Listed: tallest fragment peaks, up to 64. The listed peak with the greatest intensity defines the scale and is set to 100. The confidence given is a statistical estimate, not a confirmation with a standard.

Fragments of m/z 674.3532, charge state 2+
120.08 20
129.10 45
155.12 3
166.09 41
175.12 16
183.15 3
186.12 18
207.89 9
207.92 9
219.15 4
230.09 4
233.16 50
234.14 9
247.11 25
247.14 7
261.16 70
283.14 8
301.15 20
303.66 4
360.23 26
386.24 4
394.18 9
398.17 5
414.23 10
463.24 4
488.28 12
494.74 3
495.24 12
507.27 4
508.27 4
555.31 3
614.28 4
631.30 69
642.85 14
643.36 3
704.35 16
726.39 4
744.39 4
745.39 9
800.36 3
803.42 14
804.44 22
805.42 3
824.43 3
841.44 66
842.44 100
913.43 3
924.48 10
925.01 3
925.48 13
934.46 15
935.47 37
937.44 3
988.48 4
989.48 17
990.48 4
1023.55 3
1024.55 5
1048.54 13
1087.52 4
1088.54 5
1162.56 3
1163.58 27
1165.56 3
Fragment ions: 175.12: y1 | 186.12: b2 | 283.14: b3-H2O | 301.15: b3 | 386.24: a4 | 414.23: b4 | 488.28: y4 | 704.35: y6 | 745.39: b7 | 803.42: y7 | 913.43: b9-H2O | 934.46: y8
Interpretation: GKDIMVTDALER
Certainty: fairly high
Modifications: none
Elemental formula: C56H98N16O20S
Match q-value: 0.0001

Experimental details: The sample comes from Burkholderia sp. H5.7(2011). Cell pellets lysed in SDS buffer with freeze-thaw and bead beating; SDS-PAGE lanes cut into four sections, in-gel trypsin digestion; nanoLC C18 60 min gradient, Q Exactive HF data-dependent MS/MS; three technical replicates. Sample conditions: strain: SRS-46; genome: SAMN08567954; material: cells; treatment: untreated (no uranium); dose: 0 µM uranium; time: 1 day; medium: 4 M medium with 0.04% yeast extract. Proteins were cut into peptides with trypsin.